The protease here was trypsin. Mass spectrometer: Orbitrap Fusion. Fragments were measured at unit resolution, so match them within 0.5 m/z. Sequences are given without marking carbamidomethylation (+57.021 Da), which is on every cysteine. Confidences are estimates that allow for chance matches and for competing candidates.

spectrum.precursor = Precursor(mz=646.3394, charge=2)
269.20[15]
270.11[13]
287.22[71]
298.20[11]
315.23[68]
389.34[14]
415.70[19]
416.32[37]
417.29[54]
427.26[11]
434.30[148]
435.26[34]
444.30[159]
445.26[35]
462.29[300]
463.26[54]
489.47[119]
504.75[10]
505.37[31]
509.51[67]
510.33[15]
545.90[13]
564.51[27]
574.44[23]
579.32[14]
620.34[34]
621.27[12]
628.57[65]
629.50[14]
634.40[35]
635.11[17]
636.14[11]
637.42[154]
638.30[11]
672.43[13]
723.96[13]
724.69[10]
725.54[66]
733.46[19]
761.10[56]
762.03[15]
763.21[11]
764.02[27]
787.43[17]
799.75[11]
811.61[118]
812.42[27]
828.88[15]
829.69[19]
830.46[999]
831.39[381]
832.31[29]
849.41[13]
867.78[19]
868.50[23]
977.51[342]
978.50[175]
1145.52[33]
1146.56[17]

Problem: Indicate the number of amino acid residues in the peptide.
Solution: Its length is 12 residues.

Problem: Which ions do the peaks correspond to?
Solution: y7+ (830.46); y7+ iso1 (831.39); y8+ (977.51); b5+ (462.29); y8+ iso1 (978.50); b5-H2O+ (444.30); precursor-H2O++ (637.42); a5+ (434.30); y8++ (489.47); a4+ (287.22); b4+ (315.23); b5+ iso1 (463.26); y5+ (620.34); b11+ (1145.52); y4+ (505.37); y10++ (574.44); b8+ (787.43); b11+ iso1 (1146.56); b7+ (672.43); y5+ iso1 (621.27)

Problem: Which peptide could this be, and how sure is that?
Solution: GSGLFPLDMQVK (very strong)

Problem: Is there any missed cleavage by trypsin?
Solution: No.

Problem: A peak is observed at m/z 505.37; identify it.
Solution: m/z 505.37, ion y4+, the last 4 residues (MQVK), charge 1+.

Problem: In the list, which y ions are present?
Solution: y4, y5, y7, y8 and y10.